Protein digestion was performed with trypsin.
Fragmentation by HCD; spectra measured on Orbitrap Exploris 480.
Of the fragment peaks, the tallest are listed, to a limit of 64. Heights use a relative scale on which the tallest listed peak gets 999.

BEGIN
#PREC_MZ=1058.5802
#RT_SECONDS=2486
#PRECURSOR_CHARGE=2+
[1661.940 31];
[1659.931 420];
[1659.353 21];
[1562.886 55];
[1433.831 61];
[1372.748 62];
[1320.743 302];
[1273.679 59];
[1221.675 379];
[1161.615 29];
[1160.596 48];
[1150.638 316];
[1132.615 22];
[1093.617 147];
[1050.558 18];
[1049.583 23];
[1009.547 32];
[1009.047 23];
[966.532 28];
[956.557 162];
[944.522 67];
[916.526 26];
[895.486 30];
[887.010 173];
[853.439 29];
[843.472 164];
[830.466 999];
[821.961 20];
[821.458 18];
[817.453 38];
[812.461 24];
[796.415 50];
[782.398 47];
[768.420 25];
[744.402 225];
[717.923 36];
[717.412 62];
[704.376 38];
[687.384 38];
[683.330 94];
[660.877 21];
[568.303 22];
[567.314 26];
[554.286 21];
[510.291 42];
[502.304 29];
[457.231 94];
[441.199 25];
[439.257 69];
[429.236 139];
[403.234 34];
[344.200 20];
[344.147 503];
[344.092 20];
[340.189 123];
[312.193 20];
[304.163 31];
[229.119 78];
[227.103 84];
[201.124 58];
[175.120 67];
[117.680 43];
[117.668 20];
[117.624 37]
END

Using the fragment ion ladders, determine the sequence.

Converting the precursor at m/z 1058.5802 (2+) to neutral mass gives 2115.146 Da.

y ladder, starting at 19.018 for water plus a proton, read from the C-terminus:
y1 175.120: +156.102 = R
y2 304.163: +129.043 = E
y3 403.234: +99.071 = V
y4 502.304: +99.070 = V
y6 687.384: +185.080 = a mass that would fit A + N, or G + Q
y7 744.402: +57.018 = G
y8 843.472: +99.070 = V
y9 956.557: +113.085 = L/I
y10 1093.617: +137.060 = H
y11 1150.638: +57.021 = G
y12 1221.675: +71.037 = A
y13 1320.743: +99.068 = V
y14 1433.831: +113.088 = L/I
y15 1562.886: +129.055 = E
y16 1659.931: +97.045 = P
How far from the last y ion to MH+? 456.22 = residues left unassigned

b series, N-terminal end first, starting from the mass of a proton (1.007):
b2 229.119: +228.112 = a mass that would fit D + L/I, or E + V, or M + P
b3 344.147: +115.028 = D
b4 457.231: +113.084 = L/I
b5 554.286: +97.055 = P
b6 683.330: +129.044 = E
b7 796.415: +113.085 = L/I
b8 895.486: +99.071 = V
b? 1160.596: +265.110 = a mass that would fit H + Q
b? 1273.679: +113.083 = L/I
b? 1372.748: +99.069 = V

So far the sequence reads [228.112]DLPELVAGHLVG[185.080]VVER, with masses in place of the unread parts. Any L could be I.

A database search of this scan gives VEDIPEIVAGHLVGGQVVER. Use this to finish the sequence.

Gap 228.112 -> VE (228.111)
Gap 185.080 -> GQ (185.080)
Its calculated mass is 2115.132 Da, and the precursor gives 2115.146.

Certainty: 99%
Fragment assignments:
175.120 → y1
201.124 → a2
227.103 → internal PE
229.119 → b2
304.163 → y2
340.189 → internal IPE
344.147 → b3
403.234 → y3
429.236 → a4
439.257 → internal PEIV
457.231 → b4
502.304 → y4
510.291 → internal PEIVA
554.286 → b5
567.314 → y11-NH3²⁺
660.877 → y13²⁺
683.330 → b6
687.384 → y6
717.412 → y14²⁺
744.402 → y7
768.420 → a7
796.415 → b7
821.458 → y16-H2O²⁺
821.961 → y16-NH3²⁺
830.466 → y16²⁺
843.472 → y8
887.010 → y17²⁺
895.486 → b8
944.522 → y18²⁺
956.557 → y9
1009.047 → y19²⁺
1009.547 → y19²⁺ iso1
1049.583 → p-H2O²⁺
1093.617 → y10
1132.615 → y11-H2O
1150.638 → y11
1160.596 → b11
1221.675 → y12
1273.679 → b12
1320.743 → y13
1372.748 → b13
1433.831 → y14
1562.886 → y15
1659.931 → y16